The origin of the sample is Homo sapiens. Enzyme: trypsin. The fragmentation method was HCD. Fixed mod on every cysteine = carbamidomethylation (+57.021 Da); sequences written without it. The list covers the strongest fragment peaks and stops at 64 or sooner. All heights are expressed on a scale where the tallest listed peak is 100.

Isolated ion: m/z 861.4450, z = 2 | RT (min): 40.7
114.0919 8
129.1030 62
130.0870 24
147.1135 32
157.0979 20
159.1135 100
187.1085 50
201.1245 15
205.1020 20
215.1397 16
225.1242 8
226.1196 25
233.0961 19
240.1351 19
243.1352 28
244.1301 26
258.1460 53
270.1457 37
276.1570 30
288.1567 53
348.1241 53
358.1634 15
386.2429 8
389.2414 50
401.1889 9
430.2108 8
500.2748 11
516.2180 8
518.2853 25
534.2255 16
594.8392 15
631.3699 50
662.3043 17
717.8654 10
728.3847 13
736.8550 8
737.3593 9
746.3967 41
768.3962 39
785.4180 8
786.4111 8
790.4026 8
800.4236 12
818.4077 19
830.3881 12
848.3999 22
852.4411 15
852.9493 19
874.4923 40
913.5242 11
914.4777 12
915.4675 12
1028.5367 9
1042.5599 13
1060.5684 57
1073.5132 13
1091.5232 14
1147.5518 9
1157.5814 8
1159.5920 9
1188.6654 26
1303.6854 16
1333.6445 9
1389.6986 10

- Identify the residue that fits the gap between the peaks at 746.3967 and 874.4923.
  Here the gap is 128.0956, a match for lysine (K) with its residue mass of 128.0950.

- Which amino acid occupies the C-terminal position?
  Residue: lysine (K).

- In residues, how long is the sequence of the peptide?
  14 residues in total.

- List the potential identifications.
  SVTMDKWKDIELEK (prob. 99%)

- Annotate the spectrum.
  129.1030 = y1-H2O | 130.0870 = y1-NH3 | 147.1135 = y1 | 159.1135 = a2 | 187.1085 = b2 | 201.1245 = internal-VT | 205.1020 = internal-TM-CO | 215.1397 = internal-IE-CO | 225.1242 = internal-IE-H2O | 233.0961 = internal-TM | 243.1352 = internal-IE | 244.1301 = internal-DK | 258.1460 = y2-H2O | 270.1457 = b3-H2O | 276.1570 = y2 | 288.1567 = b3 | 348.1241 = internal-TMD | 358.1634 = internal-DIE | 389.2414 = y3 | 401.1889 = b4-H2O | 430.2108 = internal-DKW | 500.2748 = y4-H2O | 516.2180 = b5-H2O | 518.2853 = y4 | 534.2255 = b5 | 594.8392 = y9++ | 631.3699 = y5 | 717.8654 = y11++ | 728.3847 = y6-H2O | 746.3967 = y6 | 768.3962 = y12++ | 830.3881 = b7-H2O | 848.3999 = b7 | 852.4411 = parent-H2O++ | 852.9493 = parent-H2O++ isotope | 874.4923 = y7 | 1042.5599 = y8-H2O | 1060.5684 = y8 | 1073.5132 = b9-H2O | 1091.5232 = b9 | 1188.6654 = y9 | 1303.6854 = y10 | 1333.6445 = b11